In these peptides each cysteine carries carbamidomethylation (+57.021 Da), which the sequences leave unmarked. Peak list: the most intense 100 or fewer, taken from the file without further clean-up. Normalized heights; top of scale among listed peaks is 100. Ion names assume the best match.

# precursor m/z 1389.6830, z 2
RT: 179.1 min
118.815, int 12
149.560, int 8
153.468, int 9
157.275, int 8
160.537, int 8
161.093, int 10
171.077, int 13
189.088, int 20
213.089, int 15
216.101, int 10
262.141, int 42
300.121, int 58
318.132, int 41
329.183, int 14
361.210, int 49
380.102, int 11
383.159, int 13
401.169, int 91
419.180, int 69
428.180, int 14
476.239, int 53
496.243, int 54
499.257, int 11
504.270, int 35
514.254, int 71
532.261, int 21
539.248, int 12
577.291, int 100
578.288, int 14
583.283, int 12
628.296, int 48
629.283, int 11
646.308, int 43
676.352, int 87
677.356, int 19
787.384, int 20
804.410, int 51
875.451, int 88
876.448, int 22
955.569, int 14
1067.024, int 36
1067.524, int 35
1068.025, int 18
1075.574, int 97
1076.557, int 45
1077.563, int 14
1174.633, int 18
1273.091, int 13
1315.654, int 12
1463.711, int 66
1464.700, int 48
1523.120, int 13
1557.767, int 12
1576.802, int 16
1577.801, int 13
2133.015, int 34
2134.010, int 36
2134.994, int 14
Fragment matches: 161.093 = a2, 171.077 = b2-18, 189.088 = b2, 262.141 = y2, 300.121 = b3-18, 318.132 = b3, 329.183 = internal TIN, 361.210 = y3, 401.169 = b4-18, 419.180 = b4, 428.180 = internal NPTD, 476.239 = y4, 504.270 = a5, 514.254 = b5-18, 532.261 = b5, 577.291 = y5, 628.296 = b6-18, 629.283 = b6-17, 646.308 = b6, 676.352 = y6, 677.356 = y6 iso1, 787.384 = y7-17, 804.410 = y7, 875.451 = y8, 876.448 = y8 iso1, 1067.024 = y20^2, 1067.524 = y20^2 iso1, 1068.025 = y20^2 iso2, 1075.574 = y10, 1174.633 = y11, 1315.654 = b13, 1463.711 = y13, 1576.802 = y14, 1577.801 = y14 iso1, 2133.015 = y20, 2134.010 = y20 iso1
Peptide call: TSETINPTDGSVICQ(deam)VSLAQVTDVDK
Certainty: confident, 99%
Precursor mass error: +8.5 ppm
Share of listed intensity explained: 80%
Bonds covered: 16 of 25
Species: Homo sapiens
Order not fixed by the main ion series: T1-S2, P7-V12, C14-Q15, S17-L18, D25-K26

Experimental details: Sample source (organism): Homo sapiens. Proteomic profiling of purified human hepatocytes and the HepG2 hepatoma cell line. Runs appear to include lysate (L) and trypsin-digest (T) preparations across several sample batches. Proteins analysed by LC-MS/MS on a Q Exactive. Sample conditions: method: Q Exactive, LC-MS/MS. The protease used was trypsin. These are HCD spectra.